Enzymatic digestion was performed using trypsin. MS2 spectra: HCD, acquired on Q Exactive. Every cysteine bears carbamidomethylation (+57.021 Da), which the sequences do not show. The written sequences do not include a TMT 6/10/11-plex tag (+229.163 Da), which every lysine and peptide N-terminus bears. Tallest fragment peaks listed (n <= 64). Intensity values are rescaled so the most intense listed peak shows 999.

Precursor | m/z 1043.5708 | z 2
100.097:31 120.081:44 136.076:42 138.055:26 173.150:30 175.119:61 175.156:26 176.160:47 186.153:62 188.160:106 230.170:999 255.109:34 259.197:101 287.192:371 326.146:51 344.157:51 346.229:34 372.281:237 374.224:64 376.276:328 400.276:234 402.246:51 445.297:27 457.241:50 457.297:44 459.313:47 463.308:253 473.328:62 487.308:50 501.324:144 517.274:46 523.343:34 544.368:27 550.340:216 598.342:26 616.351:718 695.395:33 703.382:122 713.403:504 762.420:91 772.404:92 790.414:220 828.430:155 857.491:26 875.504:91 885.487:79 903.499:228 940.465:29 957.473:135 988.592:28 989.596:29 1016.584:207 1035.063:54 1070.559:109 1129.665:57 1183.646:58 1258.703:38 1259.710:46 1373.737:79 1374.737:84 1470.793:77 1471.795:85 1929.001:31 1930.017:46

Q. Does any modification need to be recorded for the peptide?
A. None to report.

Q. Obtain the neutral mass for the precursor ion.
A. Neutral mass = 2 × (m/z − 1.00728) = 2085.127 Da.

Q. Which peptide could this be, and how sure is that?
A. GLTDSSLLLEDYSSK (confidence 99%)

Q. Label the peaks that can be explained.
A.
* 136.076 = imm(Y)
* 230.170 = whole tag
* 259.197 = a1
* 287.192 = b1
* 372.281 = a2
* 376.276 = y1
* 400.276 = b2
* 445.297 = y2-H2O
* 463.308 = y2
* 473.328 = a3
* 501.324 = b3
* 550.340 = y3
* 598.342 = b4-H2O
* 616.351 = b4
* 695.395 = y4-H2O
* 703.382 = b5
* 713.403 = y4
* 762.420 = a6
* 772.404 = b6-H2O
* 790.414 = b6
* 828.430 = y5
* 875.504 = a7
* 885.487 = b7-H2O
* 903.499 = b7
* 957.473 = y6
* 988.592 = a8
* 989.596 = a8 M+1
* 1016.584 = b8
* 1035.063 = p-NH3²⁺
* 1070.559 = y7
* 1129.665 = b9
* 1183.646 = y8
* 1258.703 = b10
* 1259.710 = b10 M+1
* 1373.737 = b11
* 1374.737 = b11 M+1
* 1470.793 = y11
* 1471.795 = y11 M+1